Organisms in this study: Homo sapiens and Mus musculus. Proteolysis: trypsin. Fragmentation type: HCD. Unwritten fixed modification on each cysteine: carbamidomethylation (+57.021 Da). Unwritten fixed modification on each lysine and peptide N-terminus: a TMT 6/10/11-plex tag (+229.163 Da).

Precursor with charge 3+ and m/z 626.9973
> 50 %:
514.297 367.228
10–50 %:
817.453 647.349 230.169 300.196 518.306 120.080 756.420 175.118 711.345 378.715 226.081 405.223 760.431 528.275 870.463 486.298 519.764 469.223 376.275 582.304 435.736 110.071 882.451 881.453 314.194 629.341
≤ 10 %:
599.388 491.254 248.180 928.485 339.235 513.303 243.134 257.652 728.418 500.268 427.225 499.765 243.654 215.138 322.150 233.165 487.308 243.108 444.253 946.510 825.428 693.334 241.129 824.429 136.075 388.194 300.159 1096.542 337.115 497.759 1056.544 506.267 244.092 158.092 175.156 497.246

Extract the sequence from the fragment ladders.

Neutral precursor mass: 1877.970 Da, from m/z 626.9973 at charge 3+.

y ladder from the C-terminus, baseline water + proton = 19.018:
y1 175.118: +156.100 = R
y2 322.150: +147.032 = M(+15.99)
y3 469.223: +147.073 = F
y4 582.304: +113.081 = L/I
y5 711.345: +129.041 = E
y6 824.429: +113.084 = L/I
y7 881.453: +57.024 = G
From the last y ion to the intact peptide (MH+): 997.52 = a gap, not read here

b ions, from the N-terminus, starting at a proton (1.007):
b1 367.228: +366.221 = H with the terminal +229.16
b2 514.297: +147.069 = F
b4 756.420: +242.123 = tentatively E + L/I, order unknown
b5 870.463: +114.043 = N

Across the two ladders, b 870.463 to the complement of y 881.453: 128.07 = Q

Result: HF{242.123}NQGLELFM[+15.9949]R, incomplete where a mass is shown. L is written for L/I.

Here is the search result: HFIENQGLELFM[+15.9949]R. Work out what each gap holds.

242.123 = IE (calculated 242.127)
The whole peptide comes to 1877.966 Da, against 1877.970 measured.

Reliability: confident
Peak labels:
- 175.12: y_1
- 322.15: y_2
- 469.22: y_3
- 582.30: y_4
- 711.35: y_5
- 824.43: y_6
- 881.45: y_7
- 367.23: b_1
- 514.30: b_2
- 257.65: b_2²⁺
- 314.19: b_3²⁺
- 756.42: b_4
- 378.72: b_4²⁺
- 870.46: b_5
- 435.74: b_5²⁺
- 499.77: b_6²⁺
- 528.28: b_7²⁺
- 158.09: y_1-NH3
- 405.22: y_3-CH4SO
- 518.31: y_4-CH4SO
- 647.35: y_5-CH4SO
- 693.33: y_5-H2O
- 760.43: y_6-CH4SO
- 817.45: y_7-CH4SO
- 427.23: b_5-NH3²⁺
- 491.25: b_6-NH3²⁺
- 519.76: b_7-NH3²⁺
- 339.24: a_1
- 486.30: a_2
- 599.39: a_3
- 215.14: internal IE-CO
- 226.08: internal EN-H2O
- 243.11: internal NQ
- 243.13: internal IE
- 244.09: internal EN
- 110.07: immonium H
- 120.08: immonium F
- 230.17: cleaved tag
- 500.27: b_6²⁺ iso1
- 882.45: y_7 iso1